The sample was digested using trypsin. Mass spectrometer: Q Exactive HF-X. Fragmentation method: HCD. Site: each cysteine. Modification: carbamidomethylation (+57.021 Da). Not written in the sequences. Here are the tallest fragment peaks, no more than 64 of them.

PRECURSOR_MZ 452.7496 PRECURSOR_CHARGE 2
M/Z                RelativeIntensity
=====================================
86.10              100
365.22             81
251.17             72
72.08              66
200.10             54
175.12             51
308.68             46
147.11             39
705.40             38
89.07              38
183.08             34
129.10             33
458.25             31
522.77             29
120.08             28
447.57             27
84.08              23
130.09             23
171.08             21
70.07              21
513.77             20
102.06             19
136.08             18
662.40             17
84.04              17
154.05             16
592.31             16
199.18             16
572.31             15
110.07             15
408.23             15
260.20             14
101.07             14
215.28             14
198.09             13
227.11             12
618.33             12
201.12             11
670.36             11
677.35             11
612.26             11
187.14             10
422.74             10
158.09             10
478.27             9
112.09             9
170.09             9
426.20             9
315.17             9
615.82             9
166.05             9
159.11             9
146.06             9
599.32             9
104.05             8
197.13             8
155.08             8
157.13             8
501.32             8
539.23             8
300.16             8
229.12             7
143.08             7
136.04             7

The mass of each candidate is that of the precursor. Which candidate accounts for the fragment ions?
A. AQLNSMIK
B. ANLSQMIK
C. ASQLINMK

AQLNSMIK, choice A. b and y ions matched in the spectrum: 6 for A, 2 for B and 1 for C.

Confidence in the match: secure
Peak identities:
Q-NH3 immonium: 84.04
K-NH3 immonium: 84.08
L/I immonium: 86.10
Q immonium: 101.07
M immonium: 104.05
y1-H2O: 129.10
y1-NH3: 130.09
y1: 147.11
b2-NH3: 183.08
b2: 200.10
y2: 260.20
int. LNS: 315.17
y7-H2O++: 408.23
y4: 478.27
y5: 592.31
y6: 705.40